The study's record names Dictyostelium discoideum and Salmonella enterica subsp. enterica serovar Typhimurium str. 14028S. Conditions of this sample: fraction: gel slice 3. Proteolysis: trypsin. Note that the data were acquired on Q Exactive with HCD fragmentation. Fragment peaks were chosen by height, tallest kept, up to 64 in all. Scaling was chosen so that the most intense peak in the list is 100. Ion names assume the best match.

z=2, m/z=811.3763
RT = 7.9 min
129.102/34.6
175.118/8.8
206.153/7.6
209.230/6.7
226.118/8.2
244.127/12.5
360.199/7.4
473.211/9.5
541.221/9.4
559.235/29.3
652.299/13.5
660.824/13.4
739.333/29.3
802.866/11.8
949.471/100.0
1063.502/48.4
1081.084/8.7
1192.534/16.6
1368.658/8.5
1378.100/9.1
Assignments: 175.118 y1 +R | 360.199 y3 +GQ | 652.299 y5 +YE | 739.333 y6 +S | 949.471 y8 +PI | 1063.502 y9 +N | 660.824 y11^2+ +KE | 559.235 b5 | 541.221 b5-H2O | 802.866 p-NH3^2+ | 244.127 int DK
Peptide candidates:
1) ADDKENPISYEGQR (near certain, 99%)
Mods: none
Formula: C67H104N20O27
Bonds covered: 7 of 13
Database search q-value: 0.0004
Source protein: Protein disulfide-isomerase 2 (pdi2, Q54EN4)
Residues: 458-471
Organism: Dictyostelium discoideum
Precursor neutral mass: 1620.738 Da
Order taken from the database: A1-D3, K4-E5, P7-I8, Y10-E11, G12-Q13